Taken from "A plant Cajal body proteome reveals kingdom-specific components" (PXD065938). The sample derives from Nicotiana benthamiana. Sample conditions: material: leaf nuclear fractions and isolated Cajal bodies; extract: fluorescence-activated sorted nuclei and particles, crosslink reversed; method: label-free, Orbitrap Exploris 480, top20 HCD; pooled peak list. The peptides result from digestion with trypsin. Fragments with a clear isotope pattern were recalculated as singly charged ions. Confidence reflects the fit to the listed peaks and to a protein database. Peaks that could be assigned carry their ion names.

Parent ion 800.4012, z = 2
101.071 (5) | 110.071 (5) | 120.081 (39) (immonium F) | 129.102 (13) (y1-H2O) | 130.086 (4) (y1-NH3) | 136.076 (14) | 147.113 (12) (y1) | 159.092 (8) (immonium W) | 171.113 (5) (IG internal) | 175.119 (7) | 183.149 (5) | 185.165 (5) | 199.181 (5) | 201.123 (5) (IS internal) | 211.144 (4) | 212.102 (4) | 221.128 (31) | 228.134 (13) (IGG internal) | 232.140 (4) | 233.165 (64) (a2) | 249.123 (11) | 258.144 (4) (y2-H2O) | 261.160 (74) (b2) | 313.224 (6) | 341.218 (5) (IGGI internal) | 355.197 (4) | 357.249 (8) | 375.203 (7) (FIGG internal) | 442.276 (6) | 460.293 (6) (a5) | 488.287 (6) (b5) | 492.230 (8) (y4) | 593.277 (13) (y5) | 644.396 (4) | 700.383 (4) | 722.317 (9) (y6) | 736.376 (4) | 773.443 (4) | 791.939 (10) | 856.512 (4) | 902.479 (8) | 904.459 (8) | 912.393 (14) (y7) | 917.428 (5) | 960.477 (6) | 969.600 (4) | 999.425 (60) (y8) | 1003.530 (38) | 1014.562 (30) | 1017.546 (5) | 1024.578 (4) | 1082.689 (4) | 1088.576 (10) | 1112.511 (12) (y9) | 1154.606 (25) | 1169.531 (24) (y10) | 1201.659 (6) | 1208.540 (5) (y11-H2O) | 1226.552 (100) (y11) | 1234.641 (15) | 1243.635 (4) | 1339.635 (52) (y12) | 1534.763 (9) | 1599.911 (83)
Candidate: LFIGGISW(+3.99)ETSEEK - very likely, 90%
Chemical formula: C72H110N16O25
Share of listed intensity explained: 57%
Cleavages seen: 10 of 13
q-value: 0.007
Precursor neutral mass: 1598.788 Da
Order not fixed by the main ion series: L1-F2, S11-E13